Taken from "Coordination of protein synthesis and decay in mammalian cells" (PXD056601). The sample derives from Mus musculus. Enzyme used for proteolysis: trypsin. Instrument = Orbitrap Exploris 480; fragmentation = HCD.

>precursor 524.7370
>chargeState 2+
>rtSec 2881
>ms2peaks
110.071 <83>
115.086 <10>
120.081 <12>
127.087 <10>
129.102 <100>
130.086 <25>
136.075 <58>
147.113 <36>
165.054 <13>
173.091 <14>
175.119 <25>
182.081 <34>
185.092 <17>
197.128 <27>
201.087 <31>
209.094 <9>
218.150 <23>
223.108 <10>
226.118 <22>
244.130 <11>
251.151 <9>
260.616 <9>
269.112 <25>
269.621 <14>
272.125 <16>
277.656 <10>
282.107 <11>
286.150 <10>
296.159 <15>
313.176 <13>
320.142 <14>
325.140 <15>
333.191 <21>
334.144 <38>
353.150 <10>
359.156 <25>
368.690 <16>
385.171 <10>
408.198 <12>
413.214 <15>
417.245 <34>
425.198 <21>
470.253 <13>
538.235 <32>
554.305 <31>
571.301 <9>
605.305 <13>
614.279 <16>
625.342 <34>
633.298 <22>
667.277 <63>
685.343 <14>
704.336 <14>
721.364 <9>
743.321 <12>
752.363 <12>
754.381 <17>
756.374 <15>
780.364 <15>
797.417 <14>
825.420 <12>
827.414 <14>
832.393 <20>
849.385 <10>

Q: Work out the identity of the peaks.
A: {"182.081": "y1", "269.112": "y2", "286.150": "b2", "538.235": "b4", "269.621": "b4²⁺", "667.277": "b5", "334.144": "b5²⁺", "780.364": "b6", "260.616": "b4-H2O²⁺", "325.140": "b5-H2O²⁺", "849.385": "b7-H2O", "425.198": "b7-H2O²⁺", "752.363": "a6", "110.071": "H immonium", "136.075": "Y immonium"}

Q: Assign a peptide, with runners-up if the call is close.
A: ERHDELSY
Estimated probability: 0.95

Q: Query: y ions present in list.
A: y1 and y2.

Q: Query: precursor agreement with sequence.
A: Using the theoretical m/z of 524.7383, one obtains an error of -2.6 ppm.

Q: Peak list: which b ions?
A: b2, b4, b5 and b6.